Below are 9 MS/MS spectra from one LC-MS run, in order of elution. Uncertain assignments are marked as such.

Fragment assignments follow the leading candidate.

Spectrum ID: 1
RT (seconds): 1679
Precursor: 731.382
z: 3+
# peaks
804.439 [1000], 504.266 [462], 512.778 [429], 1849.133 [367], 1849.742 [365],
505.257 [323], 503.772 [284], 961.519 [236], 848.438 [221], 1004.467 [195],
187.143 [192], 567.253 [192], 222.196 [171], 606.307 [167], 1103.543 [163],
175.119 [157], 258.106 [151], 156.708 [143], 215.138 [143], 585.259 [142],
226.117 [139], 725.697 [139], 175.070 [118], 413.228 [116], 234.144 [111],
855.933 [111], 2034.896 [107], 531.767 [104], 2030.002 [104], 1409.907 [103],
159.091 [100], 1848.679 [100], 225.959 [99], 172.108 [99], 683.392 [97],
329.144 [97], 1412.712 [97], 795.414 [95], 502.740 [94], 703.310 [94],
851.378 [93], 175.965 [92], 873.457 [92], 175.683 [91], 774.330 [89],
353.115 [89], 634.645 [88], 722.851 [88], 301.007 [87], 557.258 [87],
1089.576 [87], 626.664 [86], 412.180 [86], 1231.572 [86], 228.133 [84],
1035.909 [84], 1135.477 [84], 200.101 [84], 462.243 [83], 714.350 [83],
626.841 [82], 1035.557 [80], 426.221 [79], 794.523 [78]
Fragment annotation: 175.070 b2, 226.117 internal GPA, 234.144 y2, 258.106 b3-18, 329.144 b4-18, 502.740 b11(2+), 505.257 y5, 567.253 b6-18, 585.259 b6, 606.307 y6, 725.697 parent-17(3+), 804.439 y16(2+), 848.438 y8, 961.519 y9, 1004.467 b11, 1089.576 y10, 1103.543 b12
Plausible peptides:
1. SSTATHPPGPAVQLNKTPSSSK, 0.90

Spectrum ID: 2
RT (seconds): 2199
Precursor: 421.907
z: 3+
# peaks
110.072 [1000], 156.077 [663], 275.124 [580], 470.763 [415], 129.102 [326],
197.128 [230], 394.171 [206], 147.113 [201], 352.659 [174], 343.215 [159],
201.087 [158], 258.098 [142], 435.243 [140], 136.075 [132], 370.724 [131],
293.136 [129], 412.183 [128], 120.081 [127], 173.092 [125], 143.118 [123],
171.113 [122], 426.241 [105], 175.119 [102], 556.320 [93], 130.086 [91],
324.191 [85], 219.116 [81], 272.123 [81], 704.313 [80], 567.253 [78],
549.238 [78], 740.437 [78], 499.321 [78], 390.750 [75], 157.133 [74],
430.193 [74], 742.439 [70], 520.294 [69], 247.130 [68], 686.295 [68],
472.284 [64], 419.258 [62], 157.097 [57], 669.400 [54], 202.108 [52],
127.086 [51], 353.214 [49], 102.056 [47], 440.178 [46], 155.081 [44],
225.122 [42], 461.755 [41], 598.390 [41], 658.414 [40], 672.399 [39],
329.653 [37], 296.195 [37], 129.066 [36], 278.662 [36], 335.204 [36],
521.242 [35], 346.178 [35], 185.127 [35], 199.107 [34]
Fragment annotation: 102.056 imm E, 110.072 imm H, 129.102 y1-18, 130.086 y1-17, 147.113 y1, 197.128 a2, 225.122 b2, 272.123 internal AEA, 278.662 y5(2+), 296.195 a3, 324.191 b3, 335.204 y6(2+), 370.724 y7(2+), 419.258 y4, 426.241 y8-18(2+), 435.243 y8(2+), 461.755 y9-18(2+), 470.763 y9(2+), 520.294 y10(2+), 556.320 y5, 669.400 y6, 740.437 y7
Plausible peptides:
1. (pyro)-QLVAEAIHSGKK, 0.99

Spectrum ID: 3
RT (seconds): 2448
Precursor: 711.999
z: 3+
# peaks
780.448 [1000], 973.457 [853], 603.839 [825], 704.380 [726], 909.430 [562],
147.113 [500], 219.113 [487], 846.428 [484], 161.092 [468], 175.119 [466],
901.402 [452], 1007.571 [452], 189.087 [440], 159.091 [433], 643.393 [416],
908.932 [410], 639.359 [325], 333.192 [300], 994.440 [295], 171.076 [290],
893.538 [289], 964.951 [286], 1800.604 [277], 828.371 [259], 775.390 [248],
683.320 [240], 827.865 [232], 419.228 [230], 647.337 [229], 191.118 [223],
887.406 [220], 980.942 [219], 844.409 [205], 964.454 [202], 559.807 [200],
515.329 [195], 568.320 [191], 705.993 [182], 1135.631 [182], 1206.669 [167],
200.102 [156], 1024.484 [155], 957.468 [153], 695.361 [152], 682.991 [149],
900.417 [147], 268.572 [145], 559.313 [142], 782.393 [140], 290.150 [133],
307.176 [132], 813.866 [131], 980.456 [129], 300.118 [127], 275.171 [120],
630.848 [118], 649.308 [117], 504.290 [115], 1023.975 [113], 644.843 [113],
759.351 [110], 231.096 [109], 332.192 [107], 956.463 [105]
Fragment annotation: 147.113 y1, 159.091 imm W, 161.092 a2, 171.076 b2-18, 189.087 b2, 300.118 b3-18, 333.192 y2, 649.308 y14(3+), 682.991 y15(3+), 683.320 y15(3+) M+1, 705.993 parent-18(3+), 827.865 b13(2+), 828.371 b13(2+) M+1, 844.409 y12(2+), 900.417 y13-17(2+), 901.402 b14(2+), 908.932 y13(2+), 909.430 y13(2+) M+1, 964.454 y14-18(2+), 964.951 y14-17(2+), 973.457 y14(2+), 994.440 b15(2+), 1023.975 y15(2+), 1024.484 y15(2+) M+1
Plausible peptides:
1. STEEEEERLEREHFWK, 0.99
Looks chimeric with: FAAQNLHQNLIR, 2+, precursor 712.89. Ions: 175.119 y1, 219.113 b2, 290.150 b3, 515.329 y4, 780.448 y6, 782.393 b7, 1007.571 y8, 1135.631 y9, 1206.669 y10

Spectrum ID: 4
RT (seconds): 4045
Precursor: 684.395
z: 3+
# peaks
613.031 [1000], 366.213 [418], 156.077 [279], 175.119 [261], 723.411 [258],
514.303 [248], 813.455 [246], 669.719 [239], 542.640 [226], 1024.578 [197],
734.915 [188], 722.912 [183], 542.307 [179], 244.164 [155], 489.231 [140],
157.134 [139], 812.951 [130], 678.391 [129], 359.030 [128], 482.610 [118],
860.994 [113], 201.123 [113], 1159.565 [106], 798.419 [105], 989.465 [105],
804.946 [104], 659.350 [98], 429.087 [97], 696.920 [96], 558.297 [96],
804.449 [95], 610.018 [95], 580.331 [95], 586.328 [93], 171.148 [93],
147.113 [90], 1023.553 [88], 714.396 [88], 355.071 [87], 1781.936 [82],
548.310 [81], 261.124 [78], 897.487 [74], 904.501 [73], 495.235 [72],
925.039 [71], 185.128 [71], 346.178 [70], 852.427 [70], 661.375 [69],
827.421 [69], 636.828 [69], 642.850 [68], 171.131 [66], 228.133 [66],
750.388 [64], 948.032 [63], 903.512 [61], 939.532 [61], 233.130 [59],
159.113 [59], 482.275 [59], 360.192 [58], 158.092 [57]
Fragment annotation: 158.092 y1-17, 175.119 y1, 360.192 y3, 514.303 y9(2+), 558.297 y5, 613.031 y17(3+), 642.850 y12(2+), 659.350 y6, 678.391 parent-18(3+), 696.920 b13(2+), 734.915 y14(2+), 798.419 y7-17, 804.449 y15-17(2+), 804.946 y15-17(2+) M+1, 860.994 y16-17(2+), 897.487 y8-17, 903.512 b17(2+), 1024.578 b10
Plausible peptides:
1. VDVLRALGAEIVRTPTNAR, 0.99

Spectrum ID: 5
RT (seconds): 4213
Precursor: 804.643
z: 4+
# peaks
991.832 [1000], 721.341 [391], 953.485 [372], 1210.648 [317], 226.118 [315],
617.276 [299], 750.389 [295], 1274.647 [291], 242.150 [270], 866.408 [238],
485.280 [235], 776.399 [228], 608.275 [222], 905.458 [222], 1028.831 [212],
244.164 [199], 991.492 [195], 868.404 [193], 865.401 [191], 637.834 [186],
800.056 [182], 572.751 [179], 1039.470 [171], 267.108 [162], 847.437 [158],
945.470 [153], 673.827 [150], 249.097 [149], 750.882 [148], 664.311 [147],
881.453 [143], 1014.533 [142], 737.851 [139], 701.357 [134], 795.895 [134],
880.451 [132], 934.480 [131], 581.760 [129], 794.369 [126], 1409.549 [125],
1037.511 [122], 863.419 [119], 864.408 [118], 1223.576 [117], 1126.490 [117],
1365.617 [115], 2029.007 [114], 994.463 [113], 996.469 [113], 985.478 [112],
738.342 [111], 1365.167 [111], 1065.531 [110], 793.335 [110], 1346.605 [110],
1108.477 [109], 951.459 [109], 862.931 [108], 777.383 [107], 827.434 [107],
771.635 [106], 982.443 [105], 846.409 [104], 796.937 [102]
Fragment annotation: 249.097 b2-18, 267.108 b2, 572.751 b11-18(2+), 581.760 b11(2+), 608.275 b12-18(2+), 617.276 b12(2+), 637.834 y10(2+), 673.827 b13(2+), 737.851 b14(2+), 750.389 y12(2+), 862.931 y14-17(2+), 1274.647 y10
Plausible peptides:
1. EHSSLGHADLDALQQNPQPLIFHM(ox)EMLK, 0.50
2. EHSSLGHADLDALQQNPQPLIFHMEM(ox)LK, 0.35
Positional isomers that this scan does not fully resolve.

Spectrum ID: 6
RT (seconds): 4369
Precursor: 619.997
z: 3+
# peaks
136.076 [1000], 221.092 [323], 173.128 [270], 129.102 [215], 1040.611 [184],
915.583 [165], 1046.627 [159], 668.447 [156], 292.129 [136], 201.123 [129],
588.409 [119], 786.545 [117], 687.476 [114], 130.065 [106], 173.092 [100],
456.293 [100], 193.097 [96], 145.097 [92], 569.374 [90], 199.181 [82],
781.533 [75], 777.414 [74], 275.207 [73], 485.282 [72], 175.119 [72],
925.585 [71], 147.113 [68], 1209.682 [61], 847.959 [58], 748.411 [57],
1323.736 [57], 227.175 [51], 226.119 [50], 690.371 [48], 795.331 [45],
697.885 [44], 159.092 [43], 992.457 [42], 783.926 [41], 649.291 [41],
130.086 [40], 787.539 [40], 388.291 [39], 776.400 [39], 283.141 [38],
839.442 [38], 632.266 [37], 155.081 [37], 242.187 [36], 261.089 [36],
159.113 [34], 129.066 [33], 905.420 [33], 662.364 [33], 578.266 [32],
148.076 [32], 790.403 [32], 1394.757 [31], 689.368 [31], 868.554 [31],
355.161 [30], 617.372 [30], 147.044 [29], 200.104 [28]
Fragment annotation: 129.066 internal GA, 129.102 y1-18, 130.086 y1-17, 136.076 imm Y, 145.097 internal AT-28, 147.113 y1, 155.081 internal AT-18, 173.092 internal AT, 193.097 a2, 199.181 internal LL-28, 200.104 internal GAA, 221.092 b2, 227.175 internal LL, 242.187 internal LK, 261.089 internal ME, 275.207 y2, 292.129 b3, 388.291 y3, 588.409 y5, 632.266 b7-17, 649.291 b7, 662.364 y11(2+), 687.476 y6, 689.368 y12-17(2+), 697.885 y12(2+), 748.411 y13(2+), 783.926 y14(2+), 786.545 y7, 795.331 b8-17, 839.442 y16-17(2+), 847.959 y16(2+), 915.583 y8, 1046.627 y9, 1209.682 y10, 1323.736 y11, 1394.757 y12
Plausible peptides:
1. YGAATANYMEVVSLLKK, 0.99
Looks chimeric with: SIDGSIVLPLAR, 2+, precursor 620.87. Ions: 175.119 y1, 201.123 b2, 456.293 y4, 569.374 y5, 668.447 y6, 781.533 y7, 868.554 y8, 925.585 y9, 1040.611 y10

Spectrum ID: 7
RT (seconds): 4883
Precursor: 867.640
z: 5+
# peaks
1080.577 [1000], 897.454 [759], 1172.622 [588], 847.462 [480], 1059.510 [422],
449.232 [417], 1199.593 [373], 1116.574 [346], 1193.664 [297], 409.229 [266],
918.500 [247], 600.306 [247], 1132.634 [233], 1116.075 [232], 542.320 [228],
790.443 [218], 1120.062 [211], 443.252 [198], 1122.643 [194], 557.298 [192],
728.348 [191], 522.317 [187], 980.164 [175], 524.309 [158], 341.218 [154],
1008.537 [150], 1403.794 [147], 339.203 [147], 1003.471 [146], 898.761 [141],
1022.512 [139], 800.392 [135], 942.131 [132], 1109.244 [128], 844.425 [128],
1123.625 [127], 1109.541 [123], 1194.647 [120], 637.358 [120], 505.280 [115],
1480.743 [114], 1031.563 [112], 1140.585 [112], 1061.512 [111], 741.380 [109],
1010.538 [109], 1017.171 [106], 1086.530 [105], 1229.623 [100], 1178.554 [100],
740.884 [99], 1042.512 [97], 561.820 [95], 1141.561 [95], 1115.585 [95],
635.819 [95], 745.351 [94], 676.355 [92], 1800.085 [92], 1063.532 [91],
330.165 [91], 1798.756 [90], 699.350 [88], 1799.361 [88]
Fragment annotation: 330.165 internal ESL, 339.203 internal PLQ, 409.229 y3, 449.232 y7(2+), 505.280 y4-17, 522.317 y4, 699.350 b12(2+), 745.351 b6, 844.425 b7, 897.454 y7, 942.131 y24(3+), 1010.538 y8, 1022.512 y26(3+), 1059.510 b9, 1120.062 y19-18(2+)
Plausible peptides:
1. KQPFEDVTNPLQIMYSVSQGHRPVINEESLPYDIPHR, 0.90

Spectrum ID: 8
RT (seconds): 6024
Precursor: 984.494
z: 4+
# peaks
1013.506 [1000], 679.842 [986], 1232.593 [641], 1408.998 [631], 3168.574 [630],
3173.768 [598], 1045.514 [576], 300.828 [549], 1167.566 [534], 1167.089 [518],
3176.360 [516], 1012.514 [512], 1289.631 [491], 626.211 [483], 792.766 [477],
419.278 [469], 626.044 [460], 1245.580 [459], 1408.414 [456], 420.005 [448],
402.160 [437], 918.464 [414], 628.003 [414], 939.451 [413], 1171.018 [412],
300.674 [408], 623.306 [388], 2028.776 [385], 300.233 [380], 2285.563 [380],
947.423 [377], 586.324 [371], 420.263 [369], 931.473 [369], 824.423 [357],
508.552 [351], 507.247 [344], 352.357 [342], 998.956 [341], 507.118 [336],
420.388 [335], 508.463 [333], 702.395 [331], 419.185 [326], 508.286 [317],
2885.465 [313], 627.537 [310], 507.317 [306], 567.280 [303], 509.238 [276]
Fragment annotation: 623.306 b11(2+), 679.842 b12(2+), 939.451 y18(2+), 947.423 b8, 1045.514 y10, 1167.089 y22(2+), 1232.593 y23(2+), 1245.580 b11
Plausible peptides:
1. NFRNVDSNLANLIMNEIVDNGTAVKFDDIAGQDLAK, 0.60

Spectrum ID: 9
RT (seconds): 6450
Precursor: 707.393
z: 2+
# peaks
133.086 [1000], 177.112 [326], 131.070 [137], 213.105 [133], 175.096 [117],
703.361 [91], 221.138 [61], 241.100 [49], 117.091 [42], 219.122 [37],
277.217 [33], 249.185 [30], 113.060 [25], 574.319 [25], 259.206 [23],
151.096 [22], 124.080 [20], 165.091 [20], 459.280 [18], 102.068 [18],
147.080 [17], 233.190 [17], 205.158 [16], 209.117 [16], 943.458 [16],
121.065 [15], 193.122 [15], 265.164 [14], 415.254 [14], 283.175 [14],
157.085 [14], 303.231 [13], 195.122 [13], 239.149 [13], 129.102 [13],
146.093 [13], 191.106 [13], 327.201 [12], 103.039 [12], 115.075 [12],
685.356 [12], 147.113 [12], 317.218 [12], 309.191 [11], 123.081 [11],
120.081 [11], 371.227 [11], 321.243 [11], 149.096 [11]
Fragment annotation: 129.102 y1-18, 147.113 y1, 317.218 y3, 574.319 y5, 685.356 y6-18, 703.361 y6
Plausible peptides:
1. LILLEEEEQGLK, 0.90

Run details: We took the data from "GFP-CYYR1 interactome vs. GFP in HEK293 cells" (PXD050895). Taxon: Homo sapiens. GFP-Trap pull-down from transfected HEK293 lysates, on-bead trypsin/LysC digestion, C18 StageTip desalting; nanoLC (50 cm C18, 91 min gradient) on Q Exactive HF-X, data-dependent top-20 HCD, label-free quantification. Experimental condition: strain: HEK293; material: cell lysate; extract: GFP-Trap affinity pull-down. Cleaved with trypsin. Instrument and fragmentation method: Q Exactive HF-X, HCD.